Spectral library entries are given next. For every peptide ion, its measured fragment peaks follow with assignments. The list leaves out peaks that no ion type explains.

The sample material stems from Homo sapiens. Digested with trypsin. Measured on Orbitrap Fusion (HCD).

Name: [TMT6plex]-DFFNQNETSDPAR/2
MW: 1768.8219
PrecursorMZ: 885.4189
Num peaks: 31
120.081 3 imm F
141.102 3 int. PA-CO
158.092 3 y1-NH3
169.097 6 int. PA
175.119 30 y1
229.128 3 y2-NH3
230.170 16 cleaved tag
325.197 5 y3-H2O
326.182 15 y3-NH3
343.208 100 y3
345.196 21 b1
441.212 2 y4-NH3
464.269 7 a2
492.263 11 b2
611.337 5 a3
639.333 9 b3
646.319 3 y6
725.384 2 a4
753.375 8 b4
853.437 3 a5
876.905 3 prec-NH3 2+
881.434 7 b5
995.477 5 b6
1124.528 5 b7
1131.510 3 y10
1225.575 2 b8
1278.559 3 y11
1409.606 2 b10-H2O
1410.601 5 b10-NH3
1425.635 5 y12
1427.626 13 b10
Match confidence: 0.99

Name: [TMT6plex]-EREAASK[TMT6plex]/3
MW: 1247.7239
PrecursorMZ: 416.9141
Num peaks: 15
230.169 100 cleaved tag
258.159 27 b2 2+
322.681 13 b3 2+
359.213 9 b1
376.278 45 y1
410.909 10 prec-H2O 3+
445.765 10 y6 2+
463.307 77 y2
498.285 25 b2-NH3
534.342 44 y3
605.378 18 y4
627.328 53 b3-NH3
698.368 33 b4-NH3
734.429 12 y5
769.410 9 b5-NH3
Match confidence: 0.99